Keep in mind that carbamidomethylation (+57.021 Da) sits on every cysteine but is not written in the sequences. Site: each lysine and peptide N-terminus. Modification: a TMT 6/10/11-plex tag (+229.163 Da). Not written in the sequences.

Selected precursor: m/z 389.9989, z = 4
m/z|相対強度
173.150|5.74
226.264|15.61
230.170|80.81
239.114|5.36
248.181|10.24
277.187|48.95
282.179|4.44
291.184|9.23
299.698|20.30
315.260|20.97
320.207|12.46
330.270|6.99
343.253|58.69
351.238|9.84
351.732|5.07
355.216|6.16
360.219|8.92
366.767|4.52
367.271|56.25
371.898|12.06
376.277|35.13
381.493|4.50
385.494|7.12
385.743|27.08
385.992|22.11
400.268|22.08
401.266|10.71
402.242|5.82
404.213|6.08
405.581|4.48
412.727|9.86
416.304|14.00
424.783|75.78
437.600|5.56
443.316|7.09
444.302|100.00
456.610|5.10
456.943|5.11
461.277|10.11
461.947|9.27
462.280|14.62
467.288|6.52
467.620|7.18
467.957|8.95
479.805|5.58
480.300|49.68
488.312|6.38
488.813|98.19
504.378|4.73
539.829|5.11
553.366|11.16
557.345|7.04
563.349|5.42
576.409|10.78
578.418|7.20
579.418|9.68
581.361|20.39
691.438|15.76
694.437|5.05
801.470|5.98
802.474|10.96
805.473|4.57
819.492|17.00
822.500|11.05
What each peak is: {"230.170": "tag ion", "239.114": "internal-TH", "282.179": "b3-18^2+", "291.184": "b3^2+", "315.260": "a1", "343.253": "b1", "355.216": "b4^2+", "367.271": "y2^2+", "371.898": "y5^3+", "376.277": "y1", "385.494": "p-18^4+", "385.743": "p-17^4+", "385.992": "p-17^4+ iso1", "404.213": "b5-17^2+", "405.581": "y6^3+", "412.727": "b5^2+", "416.304": "a2", "424.783": "y3^2+", "444.302": "b2", "479.805": "y4-18^2+", "480.300": "y4-17^2+", "488.813": "y4^2+", "553.366": "a3", "557.345": "y5^2+", "563.349": "b3-18", "581.361": "b3"}
Call: LTHQDKK 99%
Mods: only the fixed ones | Elemental formula: C61[13C]12H124N15[15N]3O18 | Precursor error: +0.7 ppm | Source protein: E3 ubiquitin-protein ligase TRIP12 (TRIP12, Q14669) | Residues: 611-617 | Order not fixed by the main ion series: none

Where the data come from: Derived from Homo sapiens. The sample: strain: SaOS-2; material: osteosarcoma cells; tmt mix: MST4 overexpression and empty vector control, three replicates each. Enzyme used for proteolysis: trypsin. Spectra from Orbitrap Fusion, fragmentation method HCD.